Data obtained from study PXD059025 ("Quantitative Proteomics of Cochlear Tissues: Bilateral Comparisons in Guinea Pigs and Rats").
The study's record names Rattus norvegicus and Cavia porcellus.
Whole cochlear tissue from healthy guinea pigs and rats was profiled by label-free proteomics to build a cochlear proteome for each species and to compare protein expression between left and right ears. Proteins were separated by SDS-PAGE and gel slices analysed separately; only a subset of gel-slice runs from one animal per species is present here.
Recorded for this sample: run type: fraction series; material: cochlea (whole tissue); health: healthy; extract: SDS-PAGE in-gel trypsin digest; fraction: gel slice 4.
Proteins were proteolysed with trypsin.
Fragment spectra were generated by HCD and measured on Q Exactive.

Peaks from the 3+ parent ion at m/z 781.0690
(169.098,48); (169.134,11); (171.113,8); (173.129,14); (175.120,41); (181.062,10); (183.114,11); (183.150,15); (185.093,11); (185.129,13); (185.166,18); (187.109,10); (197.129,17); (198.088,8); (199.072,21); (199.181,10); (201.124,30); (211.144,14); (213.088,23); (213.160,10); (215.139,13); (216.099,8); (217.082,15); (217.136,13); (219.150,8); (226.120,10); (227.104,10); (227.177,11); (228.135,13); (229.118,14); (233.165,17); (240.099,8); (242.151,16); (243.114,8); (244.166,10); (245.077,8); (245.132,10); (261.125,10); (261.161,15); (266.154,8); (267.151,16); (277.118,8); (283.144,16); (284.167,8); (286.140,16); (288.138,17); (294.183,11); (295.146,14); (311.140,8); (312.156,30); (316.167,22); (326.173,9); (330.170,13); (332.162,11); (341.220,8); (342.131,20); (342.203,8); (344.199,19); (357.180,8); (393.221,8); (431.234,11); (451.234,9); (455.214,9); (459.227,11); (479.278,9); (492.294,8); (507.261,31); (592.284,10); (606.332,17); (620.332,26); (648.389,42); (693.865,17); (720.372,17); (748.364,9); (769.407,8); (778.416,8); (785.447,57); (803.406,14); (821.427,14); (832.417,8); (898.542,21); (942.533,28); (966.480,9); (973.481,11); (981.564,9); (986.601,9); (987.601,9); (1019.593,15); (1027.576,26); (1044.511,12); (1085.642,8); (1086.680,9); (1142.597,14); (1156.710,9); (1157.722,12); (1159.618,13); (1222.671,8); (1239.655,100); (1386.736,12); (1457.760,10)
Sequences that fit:
1) ESLFFYPAFPDEIHGVFAVR, 0.99
Formula: C114H157N25O29
Calculated mass: 2340.1579 Da
Precursor mass error: +11.6 ppm
Species: Cavia porcellus
Precursor neutral mass: 2340.185 Da
Fragment matches: 1239.655 [y11], 785.447 [y7], 648.389 [y6], 175.120 [y1], 312.156 [b3-H2O], 1027.576 [y9], 620.332 [y11^2], 316.167 [internal PAF], 199.072 [b2-H2O], 898.542 [y8], 342.131 [internal PDE], 720.372 [y13-H2O^2], 693.865 [y12^2], 217.082 [b2], 1142.597 [y10], 330.170 [b3], 1386.736 [y12], 459.227 [b4-H2O], 332.162 [internal YPA], 1457.760 [y13], 455.214 [internal PDEI], 393.221 [y7^2], 492.294 [y4], 769.407 [y14-NH3^2]